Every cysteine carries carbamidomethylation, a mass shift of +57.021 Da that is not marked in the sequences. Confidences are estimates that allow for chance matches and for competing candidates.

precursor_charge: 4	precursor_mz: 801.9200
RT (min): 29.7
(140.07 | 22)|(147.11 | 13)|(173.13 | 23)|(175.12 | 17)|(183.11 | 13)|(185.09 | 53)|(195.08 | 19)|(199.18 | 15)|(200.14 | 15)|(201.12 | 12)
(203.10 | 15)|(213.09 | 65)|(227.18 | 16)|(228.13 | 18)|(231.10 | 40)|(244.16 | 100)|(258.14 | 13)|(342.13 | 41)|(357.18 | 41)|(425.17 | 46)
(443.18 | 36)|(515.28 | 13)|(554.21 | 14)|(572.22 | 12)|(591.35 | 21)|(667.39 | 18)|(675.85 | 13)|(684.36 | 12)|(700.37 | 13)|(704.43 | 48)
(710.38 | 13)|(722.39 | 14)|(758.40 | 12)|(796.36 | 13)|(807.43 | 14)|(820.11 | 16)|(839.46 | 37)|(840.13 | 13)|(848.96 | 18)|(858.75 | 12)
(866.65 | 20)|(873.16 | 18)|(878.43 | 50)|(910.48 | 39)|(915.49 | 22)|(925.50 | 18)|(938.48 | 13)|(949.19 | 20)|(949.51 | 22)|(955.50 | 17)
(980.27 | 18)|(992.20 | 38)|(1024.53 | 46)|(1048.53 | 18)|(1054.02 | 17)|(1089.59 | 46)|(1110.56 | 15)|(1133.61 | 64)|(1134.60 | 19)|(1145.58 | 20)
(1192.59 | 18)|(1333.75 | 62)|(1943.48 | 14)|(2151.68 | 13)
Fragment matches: 147.11: y1; 244.16: y2; 591.35: y5; 704.43: y6; 1333.75: y12; 667.39: y12^2+; 848.96: y15^2+; 1024.53: y18^2+; 839.46: y22^3+; 915.49: y24^3+; 949.19: y25^3+; 992.20: y26^3+; 231.10: b2; 213.09: b2-H2O; 342.13: b3-H2O; 443.18: b4-H2O; 572.22: b5-H2O; 1192.59: b21-H2O^2+; 203.10: a2; 173.13: internal LS-CO; 183.11: internal LS-H2O; 199.18: internal LL-CO; 201.12: internal LS; 227.18: internal LL
Ranked matches:
1) ETETEVLLLEHDVPHQ(+0.98)PFSQAVLSFLPK: 0.65
2) ETETEVLLLEHDVPHQPFSQAVLSFLPK at M+1: 0.25
Deamidation and a 13C precursor both add about 1 Da.
Taxon: Homo sapiens

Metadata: The sample comes from Homo sapiens. Conditions of this sample: strain: HEK293T; material: virus-like particles; genotype: GAG-eDHFR bait; treatment: vehicle (DMSO). Proteolytic enzyme: trypsin. The method of fragmentation was HCD.